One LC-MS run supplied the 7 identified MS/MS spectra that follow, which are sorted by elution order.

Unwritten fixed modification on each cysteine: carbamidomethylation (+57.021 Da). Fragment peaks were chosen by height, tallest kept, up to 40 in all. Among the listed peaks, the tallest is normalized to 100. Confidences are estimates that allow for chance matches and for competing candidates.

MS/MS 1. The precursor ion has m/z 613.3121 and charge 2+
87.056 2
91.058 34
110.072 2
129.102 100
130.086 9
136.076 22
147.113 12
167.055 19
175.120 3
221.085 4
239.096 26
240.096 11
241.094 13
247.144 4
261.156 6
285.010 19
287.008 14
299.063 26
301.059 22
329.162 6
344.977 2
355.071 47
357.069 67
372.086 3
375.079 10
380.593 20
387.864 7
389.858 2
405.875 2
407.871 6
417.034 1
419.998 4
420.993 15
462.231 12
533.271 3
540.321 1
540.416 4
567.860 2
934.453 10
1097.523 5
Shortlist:
1) KYSSNLASNNK (90%)
Mods: none
Ion assignments:
y1-H2O	129.10
immonium Y	136.08
y1	147.11
y4	462.23
y9	934.45
y1-NH3	130.09
y2	261.16
y10	1097.52
y5	533.27
immonium N	87.06

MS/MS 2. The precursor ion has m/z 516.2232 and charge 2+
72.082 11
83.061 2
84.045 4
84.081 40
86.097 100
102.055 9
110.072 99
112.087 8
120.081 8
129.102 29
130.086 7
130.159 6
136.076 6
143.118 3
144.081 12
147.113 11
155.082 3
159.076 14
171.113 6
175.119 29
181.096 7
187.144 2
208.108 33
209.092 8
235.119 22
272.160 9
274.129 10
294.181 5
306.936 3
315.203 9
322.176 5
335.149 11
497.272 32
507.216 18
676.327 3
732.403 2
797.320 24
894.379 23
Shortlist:
1) HPGEFECR (98%)
Mods: only the fixed ones
Ion assignments:
immonium H	110.07
y1	175.12
y6	797.32
y7	894.38
b2	235.12
precursor-H2O++	507.22
y2	335.15
b3-H2O	274.13
immonium E	102.06
immonium F	120.08
immonium R-NH3	112.09
immonium E-H2O	84.05

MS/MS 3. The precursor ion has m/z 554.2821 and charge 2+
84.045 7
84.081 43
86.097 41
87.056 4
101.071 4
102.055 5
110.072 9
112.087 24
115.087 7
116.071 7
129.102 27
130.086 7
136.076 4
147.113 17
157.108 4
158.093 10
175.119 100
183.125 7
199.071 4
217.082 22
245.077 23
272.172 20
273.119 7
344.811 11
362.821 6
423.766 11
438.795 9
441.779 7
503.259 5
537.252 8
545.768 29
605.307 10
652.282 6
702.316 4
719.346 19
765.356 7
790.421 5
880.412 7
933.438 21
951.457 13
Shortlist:
1) RATFENVDR (99%)
Mods: none
Ion assignments:
y1	175.12
precursor-NH3++	545.77
immonium R-NH3	112.09
b8	933.44
b6	719.35
y8	951.46
y1-NH3	158.09
b5	605.31
immonium E-H2O	84.05
y7	880.41
y2-NH3	273.12
y4	503.26
immonium E	102.06
y1-H2O	157.11
b6-NH3	702.32
immonium N	87.06

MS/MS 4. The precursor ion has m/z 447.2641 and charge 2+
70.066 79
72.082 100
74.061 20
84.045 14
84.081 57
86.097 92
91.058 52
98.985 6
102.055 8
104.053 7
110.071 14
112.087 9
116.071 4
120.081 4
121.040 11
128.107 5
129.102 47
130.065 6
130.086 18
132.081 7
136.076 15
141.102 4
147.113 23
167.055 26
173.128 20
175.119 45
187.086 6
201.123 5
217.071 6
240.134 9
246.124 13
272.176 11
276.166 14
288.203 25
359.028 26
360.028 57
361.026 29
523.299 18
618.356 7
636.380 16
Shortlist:
1) KFDKVTR (85%)
2) KVFDKTR (5%)
More than one peptide fits the precursor and some of the fragments.
Mods: none
Ion assignments (first sequence):
immonium V	72.08
immonium K-NH3	84.08
y1	175.12
immonium T	74.06
b2	276.17
immonium R-NH3	112.09
b5	618.36
immonium F	120.08

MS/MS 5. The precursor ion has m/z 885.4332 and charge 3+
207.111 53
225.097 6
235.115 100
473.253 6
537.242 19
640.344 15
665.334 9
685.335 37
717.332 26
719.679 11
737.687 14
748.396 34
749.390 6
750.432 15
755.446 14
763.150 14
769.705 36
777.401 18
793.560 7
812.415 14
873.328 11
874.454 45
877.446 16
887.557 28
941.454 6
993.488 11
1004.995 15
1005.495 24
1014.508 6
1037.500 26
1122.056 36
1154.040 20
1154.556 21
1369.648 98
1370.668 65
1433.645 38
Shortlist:
1) AYIPHSLSSHKPEEHEFKGAM[+15.9949]SR (90%)
Mods: oxidation on M21
Ion assignments:
y12-CH4SO	1369.65
a2	207.11
y12	1433.65
y20-CH4SO++	1122.06
y20+++	769.71
y12++	717.33
y20++	1154.04
y5	537.24
y7	812.42
y17++	993.49
y6	665.33
y9-CH4SO	1014.51
y8	941.45

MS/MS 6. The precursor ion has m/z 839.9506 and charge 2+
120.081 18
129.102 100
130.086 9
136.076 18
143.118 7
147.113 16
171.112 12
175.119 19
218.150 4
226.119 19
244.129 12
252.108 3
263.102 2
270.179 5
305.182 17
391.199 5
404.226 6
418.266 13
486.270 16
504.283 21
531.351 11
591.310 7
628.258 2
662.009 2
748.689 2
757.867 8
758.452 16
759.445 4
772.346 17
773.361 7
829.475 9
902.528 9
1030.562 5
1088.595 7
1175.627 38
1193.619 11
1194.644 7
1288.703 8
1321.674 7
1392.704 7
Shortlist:
1) FDKLSADSNGLLLSAK (99%)
Mods: none
Ion assignments:
y1-H2O	129.10
y12	1175.63
b4	504.28
immonium F	120.08
y3	305.18
b4-H2O	486.27
y1	147.11
y4	418.27
y5	531.35
y1-NH3	130.09
y9	902.53
y13	1288.70
b5	591.31
y11	1088.60
b3	391.20
y2	218.15
b2	263.10

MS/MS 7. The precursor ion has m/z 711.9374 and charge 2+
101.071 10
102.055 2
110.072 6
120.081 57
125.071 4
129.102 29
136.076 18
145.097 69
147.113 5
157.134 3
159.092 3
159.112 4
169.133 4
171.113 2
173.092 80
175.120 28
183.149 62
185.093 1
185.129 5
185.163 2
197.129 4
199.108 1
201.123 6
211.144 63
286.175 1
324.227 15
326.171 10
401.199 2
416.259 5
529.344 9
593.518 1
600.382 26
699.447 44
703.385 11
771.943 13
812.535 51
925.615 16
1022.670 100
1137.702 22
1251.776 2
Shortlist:
1) TALDPIIVAIALGR (99%)
Mods: none
Ion assignments:
y10	1022.67
b2	173.09
a2	145.10
internal PI	211.14
internal PI-CO	183.15
y8	812.54
y7	699.45
y1	175.12
y6	600.38
y11	1137.70
y9	925.62
internal PII	324.23
internal LDP	326.17
y5	529.34
y4	416.26
internal AL	185.13
internal AL-CO	157.13
b4	401.20
internal VA	171.11
b3	286.18

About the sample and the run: Biological source: Arabidopsis thaliana. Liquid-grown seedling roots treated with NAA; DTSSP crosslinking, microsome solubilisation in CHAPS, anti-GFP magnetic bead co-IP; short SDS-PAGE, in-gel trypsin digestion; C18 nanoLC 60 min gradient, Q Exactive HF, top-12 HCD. Conditions of this sample: strain: Col-0; material: roots; treatment: naphthyl acetic acid; dose: 5 µM; time: 3 days after treatment (17 days growth); medium: 0.3x Murashige and Skoog, 1% sucrose, liquid; extract: anti-GFP co-immunoprecipitation of crosslinked microsomes. Proteins were subjected to digestion with trypsin.